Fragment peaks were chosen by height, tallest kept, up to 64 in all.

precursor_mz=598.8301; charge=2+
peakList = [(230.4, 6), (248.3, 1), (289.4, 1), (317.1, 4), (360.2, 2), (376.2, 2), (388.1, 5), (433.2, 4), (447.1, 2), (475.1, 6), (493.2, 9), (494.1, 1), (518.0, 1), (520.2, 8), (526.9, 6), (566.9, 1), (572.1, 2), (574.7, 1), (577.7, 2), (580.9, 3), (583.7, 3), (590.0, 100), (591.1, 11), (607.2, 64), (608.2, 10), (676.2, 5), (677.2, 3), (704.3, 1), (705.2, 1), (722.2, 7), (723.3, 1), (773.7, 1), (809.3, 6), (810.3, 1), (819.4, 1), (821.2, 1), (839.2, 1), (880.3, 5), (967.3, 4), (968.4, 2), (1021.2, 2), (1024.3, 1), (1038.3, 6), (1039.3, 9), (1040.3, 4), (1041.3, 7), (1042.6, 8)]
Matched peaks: y1 at 376.2 | y2 at 433.2 | y3 at 520.2 | y4 at 607.2 | y5 at 722.2 | y6 at 809.3 | y7 at 880.3 | b1 at 317.1 | b2 at 388.1 | b3 at 475.1 | b5 at 677.2 | b4-H2O at 572.1 | precursor-H2O++ at 590.0 | y4 M+1 at 608.2 | y5 M+1 at 723.3 | y6 M+1 at 810.3
Proposed peptides: {"(tmt)-SASDSSGK(tmt)": "confident"}
Modifications: a TMT 6/10/11-plex tag on the N-terminus and a TMT 6/10/11-plex tag on K8; Molecular formula: C43[13C]8H87N11[15N]2O19; Mass error: +0.5 ppm; Cleavages seen: 7 of 7; Source protein: Protein TFG (TFG, Q92734); Location: 148-155; Stretches of unproven order: none

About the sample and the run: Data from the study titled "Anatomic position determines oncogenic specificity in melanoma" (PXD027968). The sample was sourced from Homo sapiens. Cell lysis, anti-V5 immunoprecipitation on Protein G beads, on-bead trypsin/LysC digestion, TMT11-plex labelling, high-pH reversed-phase fractionation into 4 fractions; EASY-nLC 1200 with Orbitrap Fusion Lumos, MS3 SPS. The sample: strain: WM3918; material: melanoma cells; genotype: CRKL overexpression; extract: anti-V5 immunoprecipitation; multiplexed groups: V5-tagged CRKL bait (6 replicates) and untagged CRKL control (5 replicates). enzyme=trypsin. The mass spectrometer used was Orbitrap Fusion Lumos, with CID as the fragmentation method. Expect fragment mass errors of up to 0.5 m/z.